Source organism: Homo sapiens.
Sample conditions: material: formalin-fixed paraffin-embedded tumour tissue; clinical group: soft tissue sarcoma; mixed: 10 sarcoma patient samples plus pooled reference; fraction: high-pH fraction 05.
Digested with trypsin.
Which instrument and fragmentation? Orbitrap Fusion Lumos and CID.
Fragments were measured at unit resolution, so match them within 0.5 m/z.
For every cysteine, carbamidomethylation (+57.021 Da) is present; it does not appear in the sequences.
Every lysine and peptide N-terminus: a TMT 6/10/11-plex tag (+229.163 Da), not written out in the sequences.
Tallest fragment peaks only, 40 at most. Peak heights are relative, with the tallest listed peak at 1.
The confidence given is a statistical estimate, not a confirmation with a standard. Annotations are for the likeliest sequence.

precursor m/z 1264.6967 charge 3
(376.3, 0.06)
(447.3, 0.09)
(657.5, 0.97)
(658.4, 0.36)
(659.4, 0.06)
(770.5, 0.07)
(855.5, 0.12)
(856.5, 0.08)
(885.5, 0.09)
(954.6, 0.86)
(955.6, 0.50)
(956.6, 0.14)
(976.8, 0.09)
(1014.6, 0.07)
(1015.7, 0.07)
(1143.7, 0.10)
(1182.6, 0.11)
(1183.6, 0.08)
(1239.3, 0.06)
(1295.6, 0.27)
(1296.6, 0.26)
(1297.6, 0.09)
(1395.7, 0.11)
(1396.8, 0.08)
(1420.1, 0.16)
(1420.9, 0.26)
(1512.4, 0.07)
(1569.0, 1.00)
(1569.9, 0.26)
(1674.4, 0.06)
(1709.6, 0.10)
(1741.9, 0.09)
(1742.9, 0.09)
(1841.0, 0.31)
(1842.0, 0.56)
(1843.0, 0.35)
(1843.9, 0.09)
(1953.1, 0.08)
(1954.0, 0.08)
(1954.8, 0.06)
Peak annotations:
mz,ion
376.3,y1+
447.3,y2+
657.5,y4+
658.4,y4+ iso1
770.5,y5+
855.5,b6+
856.5,b6+ iso1
885.5,y6+
954.6,b7+
955.6,b7+ iso1
976.8,y17++
1014.6,y7+
1143.7,y8+
1182.6,b9+
1183.6,b9+ iso1
1395.7,b12+
1396.8,b12+ iso1
1420.1,y27++
1741.9,b16+
1742.9,b16+ iso1
1841.0,b17+
Putative peptide: IQDVGLVPMGGVMSGAVPAAAAQEAVEEDIPIAK - probable
Calculated mass: 3791.0255 Da | Mass error: +11.3 ppm | Intensity explained: 53% | Bond coverage: 13 of 33 | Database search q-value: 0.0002